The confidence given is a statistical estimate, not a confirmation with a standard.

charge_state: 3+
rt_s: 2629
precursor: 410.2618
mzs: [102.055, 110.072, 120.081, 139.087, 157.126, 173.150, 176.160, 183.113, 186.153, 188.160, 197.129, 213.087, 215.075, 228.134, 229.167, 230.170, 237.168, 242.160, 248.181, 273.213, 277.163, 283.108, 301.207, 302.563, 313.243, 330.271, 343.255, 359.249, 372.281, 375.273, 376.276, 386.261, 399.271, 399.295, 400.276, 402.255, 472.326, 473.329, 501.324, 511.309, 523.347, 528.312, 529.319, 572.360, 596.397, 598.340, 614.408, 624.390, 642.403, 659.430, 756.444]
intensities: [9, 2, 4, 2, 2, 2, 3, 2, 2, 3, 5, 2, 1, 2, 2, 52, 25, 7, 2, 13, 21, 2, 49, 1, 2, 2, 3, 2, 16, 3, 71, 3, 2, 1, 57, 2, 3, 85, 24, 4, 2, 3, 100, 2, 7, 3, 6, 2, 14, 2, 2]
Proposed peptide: [TMT6plex]-AVELNPK[TMT6plex] (confidence 0.99)
Modified residues: a TMT 6/10/11-plex tag on the N-terminus and a TMT 6/10/11-plex tag on K7 | Error: +3.5 ppm | Bonds covered: 6 of 6 | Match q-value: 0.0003 | Precursor neutral mass: 1227.764 Da | Stretches of unproven order: none
Peak identities: 102.055 -> imm E, 228.134 -> int(LN), 230.170 -> tag ion, 237.168 -> y2++, 273.213 -> a1, 301.207 -> b1, 359.249 -> y1-NH3, 372.281 -> a2, 376.276 -> y1, 400.276 -> b2, 473.329 -> y2, 501.324 -> a3, 511.309 -> b3-H2O, 529.319 -> b3, 614.408 -> a4, 624.390 -> b4-H2O, 642.403 -> b4, 756.444 -> b5

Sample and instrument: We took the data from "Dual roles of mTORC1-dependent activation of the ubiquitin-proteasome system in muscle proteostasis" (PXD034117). Sample from Mus musculus. Recorded for this sample: material: skeletal muscle. Peptides were produced with trypsin as the protease. Run on Q Exactive HF.